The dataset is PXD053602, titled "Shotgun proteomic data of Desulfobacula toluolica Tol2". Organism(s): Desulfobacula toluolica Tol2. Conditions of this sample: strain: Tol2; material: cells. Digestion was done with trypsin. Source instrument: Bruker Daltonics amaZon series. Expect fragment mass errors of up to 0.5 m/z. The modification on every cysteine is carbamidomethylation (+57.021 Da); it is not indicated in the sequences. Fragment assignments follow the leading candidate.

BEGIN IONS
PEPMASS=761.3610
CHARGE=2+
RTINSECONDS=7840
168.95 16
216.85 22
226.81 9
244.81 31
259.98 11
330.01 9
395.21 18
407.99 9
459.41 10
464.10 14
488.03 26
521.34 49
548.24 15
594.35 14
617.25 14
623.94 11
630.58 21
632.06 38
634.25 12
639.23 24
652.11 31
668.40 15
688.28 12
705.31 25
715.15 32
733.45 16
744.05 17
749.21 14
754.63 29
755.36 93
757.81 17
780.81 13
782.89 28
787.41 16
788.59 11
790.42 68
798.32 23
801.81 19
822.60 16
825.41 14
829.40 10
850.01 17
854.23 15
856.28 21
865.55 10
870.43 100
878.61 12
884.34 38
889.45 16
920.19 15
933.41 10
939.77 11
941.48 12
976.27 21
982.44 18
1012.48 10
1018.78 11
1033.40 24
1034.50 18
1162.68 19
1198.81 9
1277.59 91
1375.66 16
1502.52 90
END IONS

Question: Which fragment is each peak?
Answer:
259.98	y2
464.10	y4
521.34	y5
668.40	y6
755.36	y7
870.43	y8
1033.40	y9
1162.68	y10
1277.59	y11
639.23	y11^2
244.81	b2
652.11	b5
854.23	b7
1375.66	b12
634.25	b5-H2O
749.21	b6-H2O
1034.50	y9 iso1

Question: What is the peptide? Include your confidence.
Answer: IMDEYDSFGFGLK 99%